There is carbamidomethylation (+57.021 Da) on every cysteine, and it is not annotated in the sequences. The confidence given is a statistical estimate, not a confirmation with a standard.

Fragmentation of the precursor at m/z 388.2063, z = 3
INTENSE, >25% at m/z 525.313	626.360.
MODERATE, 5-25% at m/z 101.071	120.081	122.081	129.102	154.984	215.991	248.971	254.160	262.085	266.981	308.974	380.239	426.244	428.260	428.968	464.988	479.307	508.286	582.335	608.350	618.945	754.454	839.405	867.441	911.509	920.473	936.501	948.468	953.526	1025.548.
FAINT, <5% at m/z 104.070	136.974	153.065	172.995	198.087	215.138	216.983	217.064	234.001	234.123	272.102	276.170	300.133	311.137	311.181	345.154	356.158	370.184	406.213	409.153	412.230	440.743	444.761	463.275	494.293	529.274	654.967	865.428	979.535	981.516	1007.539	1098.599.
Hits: {"M(+15.99)NFKTPRGPV": "99%"}
Mass error: +0.5 ppm
Bond coverage: 7 of 9
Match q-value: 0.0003
Protein: Small ribosomal subunit protein eS17 (RPS17, P08708)
Residues whose order the peaks leave open: R7-G8, P9-V10
Peak annotations:
120.081 imm F
198.087 b_2-64
215.138 y_2
262.085 b_2
311.137 b_5-17^2
311.181 internal-PRG
345.154 b_3-64
409.153 b_3
412.230 internal-TPRG
428.260 y_4
508.286 y_9^2
525.313 y_5
608.350 y_6-18
626.360 y_6
754.454 y_7
920.473 a_8
948.468 b_8

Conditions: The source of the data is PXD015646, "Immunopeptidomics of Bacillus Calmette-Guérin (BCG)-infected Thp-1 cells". Sample conditions: organism: Homo sapiens infected with Mycobacterium bovis BCG; strain: THP-1; material: macrophage-like cells (PMA-differentiated); treatment: infection with BCG-GFP; extract: HLA class I-bound peptides (W6/32 immunoprecipitation); fraction: pooled odd HPLC fractions. Digestion enzyme: none used. Instrument used: Orbitrap Fusion Lumos.